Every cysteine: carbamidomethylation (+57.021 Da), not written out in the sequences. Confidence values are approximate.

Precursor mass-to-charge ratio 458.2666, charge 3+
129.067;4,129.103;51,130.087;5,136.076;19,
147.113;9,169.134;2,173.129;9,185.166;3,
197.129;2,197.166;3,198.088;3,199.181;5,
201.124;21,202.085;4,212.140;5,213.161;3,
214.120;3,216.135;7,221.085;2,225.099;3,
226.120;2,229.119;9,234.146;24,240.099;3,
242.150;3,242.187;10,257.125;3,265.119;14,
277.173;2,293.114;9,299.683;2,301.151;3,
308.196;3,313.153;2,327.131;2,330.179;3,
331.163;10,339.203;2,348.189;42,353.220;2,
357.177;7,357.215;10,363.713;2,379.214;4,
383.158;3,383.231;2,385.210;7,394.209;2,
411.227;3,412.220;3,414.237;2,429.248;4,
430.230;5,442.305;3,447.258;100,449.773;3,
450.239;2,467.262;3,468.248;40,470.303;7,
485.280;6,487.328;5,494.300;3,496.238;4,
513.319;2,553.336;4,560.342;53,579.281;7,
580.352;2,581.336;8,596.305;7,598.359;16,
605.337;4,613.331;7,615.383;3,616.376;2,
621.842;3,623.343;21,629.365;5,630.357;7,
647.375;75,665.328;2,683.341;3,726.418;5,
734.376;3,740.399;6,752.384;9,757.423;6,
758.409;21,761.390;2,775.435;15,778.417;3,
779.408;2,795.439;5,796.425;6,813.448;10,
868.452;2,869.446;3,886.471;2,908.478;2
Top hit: LKDLQQSLVNSK
Chance of being right: 99%
Modified residues: none | Chemical formula: C59H105N17O20 | Calculated mass: 1371.7722 Da | From protein: A-kinase anchor protein 9 (AKAP9, Q99996) | Residues: 702-713 | Residues the ladder does not order: none
Assigned peaks:
  147.113 y1 +K
  234.146 y2 +S
  348.189 y3 +N
  447.258 y4 +V
  560.342 y5 +L
  647.375 y6 +S
  775.435 y7 +Q
  630.357 y11(2+)
  242.187 b2 +LK
  357.215 b3 +D
  470.303 b4 +L
  598.359 b5 +Q
  299.683 b5(2+)
  726.418 b6 +Q
  363.713 b6(2+)
  813.448 b7 +S
  129.103 y1-18
  130.087 y1-17
  216.135 y2-18
  330.179 y3-18
  331.163 y3-17
  429.248 y4-18
  430.230 y4-17
  629.365 y6-18
  757.423 y7-18
  758.409 y7-17
  379.214 y7-18(2+)
  886.471 y8-17
  621.842 y11-17(2+)
  339.203 b3-18
  580.352 b5-18
  581.336 b5-17
  795.439 b7-18
  796.425 b7-17
  442.305 a4
  173.129 int SL-28
  185.166 int LV-28
  201.124 int SL
  202.085 int NS
  213.161 int LV
  214.120 int VN
  229.119 int DL
  242.150 int LQ
  257.125 int QQ
  301.151 int VNS
  357.177 int DLQ
  414.237 int SLVN

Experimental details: Taxonomy: Homo sapiens. Proteolysis was carried out with trypsin. Fragmentation = HCD.